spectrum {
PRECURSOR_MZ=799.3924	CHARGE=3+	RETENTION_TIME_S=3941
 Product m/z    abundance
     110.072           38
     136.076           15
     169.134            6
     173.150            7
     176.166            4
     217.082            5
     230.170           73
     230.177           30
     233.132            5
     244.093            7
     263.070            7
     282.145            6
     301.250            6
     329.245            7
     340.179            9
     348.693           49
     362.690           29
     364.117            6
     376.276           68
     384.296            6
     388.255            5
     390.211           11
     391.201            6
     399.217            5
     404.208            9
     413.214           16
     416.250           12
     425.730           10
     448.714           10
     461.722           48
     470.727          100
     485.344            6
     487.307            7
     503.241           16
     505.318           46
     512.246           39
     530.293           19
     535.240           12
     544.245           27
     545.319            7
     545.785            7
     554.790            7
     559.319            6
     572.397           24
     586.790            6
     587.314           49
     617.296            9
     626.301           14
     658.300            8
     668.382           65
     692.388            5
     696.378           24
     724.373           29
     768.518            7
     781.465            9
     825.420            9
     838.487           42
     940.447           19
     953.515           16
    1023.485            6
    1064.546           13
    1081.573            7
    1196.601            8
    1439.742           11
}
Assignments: 376.28 is y1, 505.32 is y2, 668.38 is y3, 781.47 is y4, 838.49 is y5, 953.52 is y6, 1081.57 is y7, 1196.60 is y8, 416.25 is b1, 530.29 is b2, 587.31 is b3, 724.37 is b4, 362.69 is b4^2, 825.42 is b5, 413.21 is b5^2, 940.45 is b6, 470.73 is b6^2, 544.25 is b7^2, 658.30 is b9^2, 487.31 is y2-H2O, 1064.55 is y7-NH3, 404.21 is b5-H2O^2, 461.72 is b6-H2O^2, 1023.49 is b7-CH4SO, 535.24 is b7-H2O^2, 388.26 is a1, 559.32 is a3, 696.38 is a4, 217.08 is TD internal, 244.09 is DQ internal, 263.07 is DM(+15.99) internal, 364.12 is TDM(+15.99) internal, 110.07 is Imm-H, 136.08 is Imm-Y, 230.17 is intact tag
Rank 1: (+229.16)-WNGHTDM(+15.99)IDQDGLYEK(+229.16)
Reliability: 0.99
Formula: C99[13C]8H160N24[15N]2O34S; Calculated monoisotopic mass: 2395.1520 Da; Mass error: +1.4 ppm; Share of listed intensity explained: 72%; Cleavages seen: 15 of 15; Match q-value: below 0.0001; Protein's organism: Homo sapiens; Measured neutral mass: 2395.155 Da

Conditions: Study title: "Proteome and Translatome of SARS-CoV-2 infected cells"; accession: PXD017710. Derived from Homo sapiens. Digestion was done with trypsin. Instrument: Q Exactive HF, HCD.